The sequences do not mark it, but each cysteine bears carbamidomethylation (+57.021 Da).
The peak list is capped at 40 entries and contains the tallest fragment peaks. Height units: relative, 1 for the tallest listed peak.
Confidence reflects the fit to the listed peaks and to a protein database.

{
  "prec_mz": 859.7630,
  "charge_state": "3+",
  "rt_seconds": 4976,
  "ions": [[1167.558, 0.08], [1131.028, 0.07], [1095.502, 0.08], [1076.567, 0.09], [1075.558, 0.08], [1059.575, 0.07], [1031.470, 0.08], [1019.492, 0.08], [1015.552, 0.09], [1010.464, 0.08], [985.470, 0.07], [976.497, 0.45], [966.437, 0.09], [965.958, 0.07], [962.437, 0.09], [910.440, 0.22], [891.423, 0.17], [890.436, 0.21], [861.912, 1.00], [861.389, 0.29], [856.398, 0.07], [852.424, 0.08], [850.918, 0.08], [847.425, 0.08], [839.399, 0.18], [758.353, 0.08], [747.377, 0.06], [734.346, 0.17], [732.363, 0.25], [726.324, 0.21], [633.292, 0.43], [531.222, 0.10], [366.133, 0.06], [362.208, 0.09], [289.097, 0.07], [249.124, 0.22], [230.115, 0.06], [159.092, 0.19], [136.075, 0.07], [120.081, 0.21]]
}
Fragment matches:
  976.497 y9
  839.399 b8-H2O
  531.222 b5
  1076.567 y10 isotope
  852.424 y16-NH3^2
  1075.558 y10
  758.353 b7
  985.470 b9
  289.097 b3
  747.377 y7
Top hit: AGCIEVQVQSLDTTVTQTAEAVEK
Reliability: 90%
Mods: only the fixed ones
Calculated mass: 2576.2640 Da
Precursor mass error: +1.2 ppm
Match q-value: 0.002
Source protein: A-kinase anchor protein 12 (Akap12, Q5QD51)
Precursor neutral mass: 2576.267 Da
Order taken from the database: A1-C3, I4-E5, V6-Q7, V8-Q9, S10-T14, T16-Q17, T18-K24

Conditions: Source species: Rattus norvegicus. Sample details: strain: Sprague-Dawley; material: primary hippocampal neurons; extract: streptavidin pull-down of biotinylated proteins. Peptides were generated by digestion with trypsin. Which fragmentation method? HCD.